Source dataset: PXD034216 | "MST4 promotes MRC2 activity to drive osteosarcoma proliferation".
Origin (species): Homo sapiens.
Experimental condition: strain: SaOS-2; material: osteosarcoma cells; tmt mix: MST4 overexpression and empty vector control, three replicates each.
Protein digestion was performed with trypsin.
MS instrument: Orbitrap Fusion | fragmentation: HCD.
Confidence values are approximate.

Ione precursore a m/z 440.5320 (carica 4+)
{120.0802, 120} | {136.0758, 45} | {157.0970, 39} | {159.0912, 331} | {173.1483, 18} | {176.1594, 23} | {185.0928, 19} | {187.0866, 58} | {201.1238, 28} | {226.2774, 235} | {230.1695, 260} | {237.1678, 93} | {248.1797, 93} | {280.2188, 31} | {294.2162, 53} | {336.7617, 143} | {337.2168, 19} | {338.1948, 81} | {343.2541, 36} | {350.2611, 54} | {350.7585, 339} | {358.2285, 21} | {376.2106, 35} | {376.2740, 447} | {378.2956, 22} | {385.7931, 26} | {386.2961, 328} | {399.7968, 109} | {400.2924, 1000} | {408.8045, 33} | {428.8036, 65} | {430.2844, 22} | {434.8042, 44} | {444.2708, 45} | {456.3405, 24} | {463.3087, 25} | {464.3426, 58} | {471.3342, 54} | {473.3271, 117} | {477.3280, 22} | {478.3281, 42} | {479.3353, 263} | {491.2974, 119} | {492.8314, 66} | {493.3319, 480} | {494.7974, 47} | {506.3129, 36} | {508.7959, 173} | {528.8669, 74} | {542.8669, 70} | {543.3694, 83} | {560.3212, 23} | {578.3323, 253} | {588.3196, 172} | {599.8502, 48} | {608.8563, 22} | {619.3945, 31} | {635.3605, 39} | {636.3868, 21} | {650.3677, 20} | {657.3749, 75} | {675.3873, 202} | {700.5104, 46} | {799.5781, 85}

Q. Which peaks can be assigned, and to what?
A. y1 +K[TMT6plex] at 376.2740 | y2 +D at 491.2974 | y3 +S at 578.3323 | y4 +P at 675.3873 | y4++ at 338.1948 | b1++ +[TMT6plex]-K[TMT6plex] at 294.2162 | b2 +L at 700.5104 | b2++ at 350.7585 | b3 +V at 799.5781 | b3++ at 400.2924 | b4++ +W at 493.3319 | b5++ +V at 542.8669 | y3-H2O at 560.3212 | y4-H2O at 657.3749 | PS-CO internal at 157.0970 | PS internal at 185.0928 | immonium W at 159.0912 | cleaved tag at 230.1695 | b5++ iso1 at 543.3694

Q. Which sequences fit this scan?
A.
  [TMT6plex]-K[TMT6plex]LVWVPSDK[TMT6plex] - 0.99

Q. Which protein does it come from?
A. Myosin-9 (MYH9, P35579), residues 30 to 38.

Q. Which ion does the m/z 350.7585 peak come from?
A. At m/z 350.7585 the ion is b2++, which denotes the first 2 residues (KL), charge 2+.

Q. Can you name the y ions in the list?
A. y1, y2, y3 and y4.